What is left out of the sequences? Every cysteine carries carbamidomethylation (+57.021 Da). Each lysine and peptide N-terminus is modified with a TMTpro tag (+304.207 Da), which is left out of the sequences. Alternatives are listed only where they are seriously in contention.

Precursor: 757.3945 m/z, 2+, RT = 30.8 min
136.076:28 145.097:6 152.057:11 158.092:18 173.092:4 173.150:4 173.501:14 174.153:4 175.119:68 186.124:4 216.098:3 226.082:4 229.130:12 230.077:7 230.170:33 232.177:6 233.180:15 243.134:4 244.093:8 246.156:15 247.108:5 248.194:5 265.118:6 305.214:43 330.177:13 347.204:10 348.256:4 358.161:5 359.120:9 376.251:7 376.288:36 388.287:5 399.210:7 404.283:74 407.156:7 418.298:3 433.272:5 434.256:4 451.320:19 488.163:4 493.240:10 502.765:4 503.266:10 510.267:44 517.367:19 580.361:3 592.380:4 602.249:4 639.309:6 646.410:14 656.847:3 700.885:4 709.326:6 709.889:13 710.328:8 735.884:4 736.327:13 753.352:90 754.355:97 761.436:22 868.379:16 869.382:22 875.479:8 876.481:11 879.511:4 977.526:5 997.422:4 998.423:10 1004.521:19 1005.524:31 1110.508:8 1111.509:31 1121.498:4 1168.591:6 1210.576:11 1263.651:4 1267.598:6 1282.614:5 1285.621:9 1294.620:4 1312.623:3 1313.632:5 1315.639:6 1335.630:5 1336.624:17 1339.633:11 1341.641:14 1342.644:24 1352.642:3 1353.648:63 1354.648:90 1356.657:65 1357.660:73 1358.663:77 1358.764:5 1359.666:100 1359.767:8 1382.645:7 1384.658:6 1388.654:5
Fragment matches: 175.12 [y1+]; 246.16 [y2+]; 347.20 [y3+]; 510.27 [y4+]; 639.31 [y5+]; 753.35 [y6+]; 868.38 [y7+]; 997.42 [y8+]; 1110.51 [y9+]; 404.28 [b1+]; 517.37 [b2+]; 646.41 [b3+]; 761.44 [b4+]; 875.48 [b5+]; 1004.52 [b6+]; 158.09 [y1-NH3+]; 229.13 [y2-NH3+]; 330.18 [y3-NH3+]; 493.24 [y4-NH3+]; 736.33 [y6-NH3+]; 376.29 [a1+]; 358.16 [int IED]; 359.12 [int EDN]; 407.16 [int NEY]; 488.16 [int EDNE]; 136.08 [imm. Y]; 305.21 [tag ion]
What it could be:
- VIEDNEYTAR, 99%
Modifications: only the fixed ones
Monoisotopic mass: 1512.7745 Da
Error: -0.0 ppm
Explained intensity: 36%
Bond coverage: 9 of 9
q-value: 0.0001
Precursor neutral mass: 1512.774 Da

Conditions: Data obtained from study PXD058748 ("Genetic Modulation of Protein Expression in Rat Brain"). Sample origin: Rattus norvegicus. Digestion protease: trypsin. How were the spectra acquired? On Orbitrap Fusion, using HCD.